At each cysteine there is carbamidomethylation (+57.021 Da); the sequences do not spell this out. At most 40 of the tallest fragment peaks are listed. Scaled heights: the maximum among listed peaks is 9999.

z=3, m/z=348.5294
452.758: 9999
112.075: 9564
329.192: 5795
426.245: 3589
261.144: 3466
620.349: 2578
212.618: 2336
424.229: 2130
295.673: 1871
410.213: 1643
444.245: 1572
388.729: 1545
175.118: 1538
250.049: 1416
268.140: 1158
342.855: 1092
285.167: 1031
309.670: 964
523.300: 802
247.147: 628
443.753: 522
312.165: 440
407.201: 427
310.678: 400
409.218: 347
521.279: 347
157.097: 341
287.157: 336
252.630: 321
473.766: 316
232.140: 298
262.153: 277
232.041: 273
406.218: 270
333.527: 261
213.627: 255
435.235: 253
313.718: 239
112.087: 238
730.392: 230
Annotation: 175.118 is y1, 232.140 is y2, 329.192 is y3, 426.245 is y4, 213.627 is y4 2+, 523.300 is y5, 262.153 is y5 2+, 620.349 is y6, 310.678 is y6 2+, 388.729 is y7 2+, 452.758 is y8 2+, 424.229 is b3, 212.618 is b3 2+, 521.279 is b4, 261.144 is b4 2+, 309.670 is b5 2+, 435.235 is b8 2+, 312.165 is y3-NH3, 409.218 is y4-NH3, 444.245 is y8-NH3 2+, 406.218 is b3-H2O, 407.201 is b3-NH3, 252.630 is b4-NH3 2+, 112.075 is a1, 342.855 is precursor-NH3 3+, 285.167 is int QR, 112.087 is immonium R-NH3
Top hit: [Acetyl]-PQRPPPPGR [high, 99%]
Precursor mass error: -0.8 ppm; Observed mass: 1042.566 Da; Residues whose order the peaks leave open: none

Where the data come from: Organism(s): Homo sapiens. Enzyme: trypsin. Fragmentation was carried out by HCD.